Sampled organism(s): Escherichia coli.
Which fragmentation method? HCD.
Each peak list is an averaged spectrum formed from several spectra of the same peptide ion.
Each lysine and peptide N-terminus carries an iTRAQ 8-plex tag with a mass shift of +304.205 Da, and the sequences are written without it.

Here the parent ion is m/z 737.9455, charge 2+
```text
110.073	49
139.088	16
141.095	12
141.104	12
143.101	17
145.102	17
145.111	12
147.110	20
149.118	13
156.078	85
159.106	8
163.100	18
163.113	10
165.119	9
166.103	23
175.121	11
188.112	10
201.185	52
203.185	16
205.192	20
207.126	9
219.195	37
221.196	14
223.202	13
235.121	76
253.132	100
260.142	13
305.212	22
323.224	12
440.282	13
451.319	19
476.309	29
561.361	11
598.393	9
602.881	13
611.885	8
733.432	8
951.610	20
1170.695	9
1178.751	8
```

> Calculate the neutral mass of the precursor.
The expression (m/z − 1.00728) × 2 evaluates to 1473.876 Da.

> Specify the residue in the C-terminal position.
H = histidine.

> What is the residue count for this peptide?
8 residues in total.

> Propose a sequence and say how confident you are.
{"KVDIGTPH": "99%"}

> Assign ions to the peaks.
110.073: imm(H)
156.078: y(1)
235.121: y(2)-18
253.132: y(2)
305.212: whole tag
561.361: b(5)^2
602.881: b(6)-18^2
611.885: b(6)^2
951.610: b(3)

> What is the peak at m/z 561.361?
The ion b(5)^2 accounts for m/z 561.361: the first 5 residues (KVDIG), charge 2+.

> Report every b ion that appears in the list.
b3, b5 and b6.

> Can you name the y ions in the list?
y1 and y2.